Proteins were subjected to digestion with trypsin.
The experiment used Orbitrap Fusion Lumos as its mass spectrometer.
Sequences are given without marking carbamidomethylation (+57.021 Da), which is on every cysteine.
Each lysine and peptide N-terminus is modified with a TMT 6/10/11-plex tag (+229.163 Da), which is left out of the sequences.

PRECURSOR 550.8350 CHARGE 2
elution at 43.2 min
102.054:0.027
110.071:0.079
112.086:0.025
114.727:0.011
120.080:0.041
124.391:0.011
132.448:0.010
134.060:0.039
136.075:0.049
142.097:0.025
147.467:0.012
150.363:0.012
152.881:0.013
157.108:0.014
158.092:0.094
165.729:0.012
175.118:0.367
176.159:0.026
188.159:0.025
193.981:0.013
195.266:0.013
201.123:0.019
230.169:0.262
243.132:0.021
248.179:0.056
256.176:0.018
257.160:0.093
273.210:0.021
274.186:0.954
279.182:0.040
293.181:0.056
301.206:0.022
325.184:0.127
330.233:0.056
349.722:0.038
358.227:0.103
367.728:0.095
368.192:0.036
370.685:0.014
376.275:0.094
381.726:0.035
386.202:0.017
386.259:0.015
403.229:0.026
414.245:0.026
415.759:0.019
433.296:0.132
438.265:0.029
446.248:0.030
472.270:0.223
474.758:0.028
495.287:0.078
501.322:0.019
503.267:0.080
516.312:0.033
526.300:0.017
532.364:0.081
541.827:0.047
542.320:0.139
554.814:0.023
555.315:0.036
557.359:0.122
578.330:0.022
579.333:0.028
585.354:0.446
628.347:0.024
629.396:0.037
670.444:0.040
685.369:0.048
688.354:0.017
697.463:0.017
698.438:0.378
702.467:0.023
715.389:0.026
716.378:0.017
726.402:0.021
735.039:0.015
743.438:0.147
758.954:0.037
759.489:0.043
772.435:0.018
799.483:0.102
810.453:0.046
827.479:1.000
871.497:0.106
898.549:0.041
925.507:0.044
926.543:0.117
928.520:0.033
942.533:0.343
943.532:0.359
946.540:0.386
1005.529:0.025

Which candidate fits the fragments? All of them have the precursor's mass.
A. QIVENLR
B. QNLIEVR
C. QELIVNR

Candidate B, QNLIEVR.

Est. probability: 0.99
Peak annotations:
175.118 → y1
274.186 → y2
403.229 → y3
516.312 → y4
629.396 → y5
743.438 → y6
358.227 → b1
472.270 → b2
585.354 → b3
698.438 → b4
827.479 → b5
926.543 → b6
157.108 → y1-H2O
158.092 → y1-NH3
256.176 → y2-H2O
257.160 → y2-NH3
386.202 → y3-NH3
810.453 → b5-NH3
330.233 → a1
557.359 → a3
670.444 → a4
799.483 → a5
898.549 → a6
541.827 → p-H2O^2
542.320 → p-NH3^2
243.132 → internal-IE
102.054 → E immonium
112.086 → R-NH3 immonium
230.169 → intact tag